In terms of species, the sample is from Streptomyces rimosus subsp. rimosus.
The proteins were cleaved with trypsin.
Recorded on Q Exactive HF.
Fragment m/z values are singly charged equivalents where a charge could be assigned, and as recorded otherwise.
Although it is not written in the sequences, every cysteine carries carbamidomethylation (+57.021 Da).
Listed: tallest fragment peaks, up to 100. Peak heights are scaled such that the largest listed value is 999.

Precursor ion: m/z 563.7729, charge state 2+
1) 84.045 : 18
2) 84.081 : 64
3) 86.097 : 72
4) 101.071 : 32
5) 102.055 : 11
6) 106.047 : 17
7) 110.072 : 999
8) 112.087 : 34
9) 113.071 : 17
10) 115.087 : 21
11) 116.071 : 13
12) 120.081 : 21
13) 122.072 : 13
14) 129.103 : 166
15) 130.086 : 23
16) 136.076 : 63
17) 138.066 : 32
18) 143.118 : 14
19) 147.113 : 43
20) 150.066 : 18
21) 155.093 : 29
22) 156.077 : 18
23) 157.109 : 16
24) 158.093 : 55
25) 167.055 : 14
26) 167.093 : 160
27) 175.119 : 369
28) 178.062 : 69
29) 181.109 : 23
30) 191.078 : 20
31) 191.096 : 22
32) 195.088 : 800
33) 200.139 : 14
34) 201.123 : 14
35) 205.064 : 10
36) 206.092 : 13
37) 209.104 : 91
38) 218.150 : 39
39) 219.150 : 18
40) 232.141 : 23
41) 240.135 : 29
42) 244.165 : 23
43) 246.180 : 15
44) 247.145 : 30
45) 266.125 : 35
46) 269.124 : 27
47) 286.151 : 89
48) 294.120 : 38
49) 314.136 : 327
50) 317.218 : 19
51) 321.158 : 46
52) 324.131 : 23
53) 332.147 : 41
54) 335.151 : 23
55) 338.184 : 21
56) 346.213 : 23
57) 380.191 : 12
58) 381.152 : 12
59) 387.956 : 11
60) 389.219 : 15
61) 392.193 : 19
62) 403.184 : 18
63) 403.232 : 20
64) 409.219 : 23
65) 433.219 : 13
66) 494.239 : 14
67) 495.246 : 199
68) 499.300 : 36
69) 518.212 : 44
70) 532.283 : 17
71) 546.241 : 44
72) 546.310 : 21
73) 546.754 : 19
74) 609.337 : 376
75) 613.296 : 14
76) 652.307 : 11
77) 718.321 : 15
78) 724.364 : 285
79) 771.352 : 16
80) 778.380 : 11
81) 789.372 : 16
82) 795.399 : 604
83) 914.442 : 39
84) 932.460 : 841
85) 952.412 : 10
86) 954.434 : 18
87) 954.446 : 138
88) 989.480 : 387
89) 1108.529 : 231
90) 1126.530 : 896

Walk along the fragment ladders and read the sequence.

With m/z 563.7729 and charge 2+, the precursor has a neutral mass of 1125.531 Da.

Start at 19.018 (water plus a proton) and follow the y series from the C-terminus:
y1 175.119: +156.101 = R
y2 338.184: +163.065 = Y
y3 409.219: +71.035 = A
y5 609.337: +200.118 = a mass that would fit L/I + S, or T + V
y6 724.364: +115.027 = D
y7 795.399: +71.035 = A
y8 932.460: +137.061 = H
y9 989.480: +57.020 = G
Remainder from the last y ion to MH+: 137.06 = H

b series, read from the N-terminus, beginning at a proton (1.007):
b2 195.088: +194.081 = a mass that would fit G + H
b3 332.147: +137.059 = H
b4 403.184: +71.037 = A
b5 518.212: +115.028 = D
b7 718.321: +200.109 = a mass that would fit L/I + S, or T + V
b8 789.372: +71.051 = A
From: last b ion; to: whole peptide (MH+ - H2O); difference: 319.16 = a mass that would fit R + Y

From these steps alone: HGHAD[gap 200.109]AYR.

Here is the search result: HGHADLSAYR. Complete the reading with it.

- LS: calculated 200.116, observed 200.109
The whole peptide comes to 1125.532 Da, against 1125.531 measured.

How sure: 0.99
Peaks accounted for:
- 86.10: immonium L/I
- 110.07: immonium H
- 112.09: immonium R-NH3
- 136.08: immonium Y
- 157.11: y1-H2O
- 158.09: y1-NH3
- 167.09: a2
- 175.12: y1
- 181.11: int(HA-CO)
- 195.09: b2
- 201.12: int(LS)
- 209.10: int(HA)
- 266.13: int(GHA)
- 314.14: b3-H2O
- 321.16: y2-NH3
- 324.13: int(HAD)
- 332.15: b3
- 338.18: y2
- 381.15: int(GHAD)
- 392.19: y3-NH3
- 403.18: b4
- 409.22: y3
- 495.25: y9²⁺
- 518.21: b5
- 609.34: y5
- 718.32: b7
- 724.36: y6
- 771.35: b8-H2O
- 778.38: y7-NH3
- 789.37: b8
- 795.40: y7
- 914.44: y8-H2O
- 932.46: y8
- 989.48: y9